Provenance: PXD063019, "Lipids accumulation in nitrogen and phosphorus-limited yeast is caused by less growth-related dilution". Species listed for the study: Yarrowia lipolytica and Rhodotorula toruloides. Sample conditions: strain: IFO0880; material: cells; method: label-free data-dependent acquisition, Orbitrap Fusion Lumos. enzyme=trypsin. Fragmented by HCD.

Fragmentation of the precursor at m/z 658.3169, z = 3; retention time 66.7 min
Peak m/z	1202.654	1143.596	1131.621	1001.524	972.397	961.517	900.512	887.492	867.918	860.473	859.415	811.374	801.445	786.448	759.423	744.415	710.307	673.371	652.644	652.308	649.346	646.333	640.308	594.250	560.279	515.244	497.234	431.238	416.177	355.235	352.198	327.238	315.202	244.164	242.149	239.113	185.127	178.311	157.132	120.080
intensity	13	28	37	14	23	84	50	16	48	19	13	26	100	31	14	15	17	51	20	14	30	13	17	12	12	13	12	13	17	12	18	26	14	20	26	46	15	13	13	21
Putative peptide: THLGGEDFDNTLLEHFK (secure)
Precursor error: -1.9 ppm
Explained intensity: 38%
Neutral mass: 1971.929 Da
Cleavage: one end was not made by the enzyme
Stretches of unproven order: T1-H2, G4-D7, F8-D9, H15-K17
Ions assigned:
| m/z | ion |
|---|---|
| 431.24 | y3 |
| 560.28 | y4 |
| 673.37 | y5 |
| 786.45 | y6 |
| 887.49 | y7 |
| 1001.52 | y8 |
| 811.37 | y14++ |
| 867.92 | y15++ |
| 239.11 | b2 |
| 352.20 | b3 |
| 710.31 | b7 |
| 972.40 | b9 |
| 594.25 | b11++ |
| 652.31 | prec-H2O+++ |
| 652.64 | prec-NH3+++ |
| 120.08 | F immonium |